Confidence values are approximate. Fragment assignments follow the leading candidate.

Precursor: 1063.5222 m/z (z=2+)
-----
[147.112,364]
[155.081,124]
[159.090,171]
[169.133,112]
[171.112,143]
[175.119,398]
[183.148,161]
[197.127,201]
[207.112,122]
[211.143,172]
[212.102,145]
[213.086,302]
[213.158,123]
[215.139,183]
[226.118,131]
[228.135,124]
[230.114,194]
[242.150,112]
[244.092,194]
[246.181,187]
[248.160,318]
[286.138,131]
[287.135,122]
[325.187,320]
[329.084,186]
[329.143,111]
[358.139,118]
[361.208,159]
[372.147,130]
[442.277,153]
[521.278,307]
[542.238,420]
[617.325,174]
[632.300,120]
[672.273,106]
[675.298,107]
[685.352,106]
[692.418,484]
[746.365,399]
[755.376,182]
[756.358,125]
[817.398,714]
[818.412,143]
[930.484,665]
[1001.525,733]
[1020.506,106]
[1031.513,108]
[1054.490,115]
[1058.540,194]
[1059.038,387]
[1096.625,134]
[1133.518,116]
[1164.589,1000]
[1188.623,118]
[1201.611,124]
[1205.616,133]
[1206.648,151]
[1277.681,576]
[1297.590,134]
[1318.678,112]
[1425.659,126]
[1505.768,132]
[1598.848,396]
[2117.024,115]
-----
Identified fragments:
- 1164.59: y(10)
- 1001.53: y(9)
- 817.40: y(7)
- 930.48: y(8)
- 1277.68: y(11)
- 746.37: y(6)
- 147.11: y(1)
- 246.18: y(2)
- 617.33: y(5)
- 361.21: y(3)
- 171.11: b(2)
- 1505.77: y(13)
- 286.14: b(3)
- 372.15: QQD internal
- 329.14: AEQ internal
- 1031.51: prec-CH4SO++
Best candidate: VADSTM[Oxidation]DLLYALAEQQDVK
Match confidence: confident, 99%
Elemental formula: C91H148N22O34S; Calculated mass: 2125.0249 Da; Share of listed intensity explained: 40%; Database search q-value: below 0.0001

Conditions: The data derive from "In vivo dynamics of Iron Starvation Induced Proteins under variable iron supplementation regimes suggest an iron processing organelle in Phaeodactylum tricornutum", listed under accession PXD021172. Source species: Phaeodactylum tricornutum. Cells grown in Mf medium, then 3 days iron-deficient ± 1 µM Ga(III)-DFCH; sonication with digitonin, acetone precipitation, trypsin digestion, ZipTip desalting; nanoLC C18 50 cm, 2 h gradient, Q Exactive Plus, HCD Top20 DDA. The sample: material: cells. Digested with trypsin. The experiment used Q Exactive Plus as its mass spectrometer.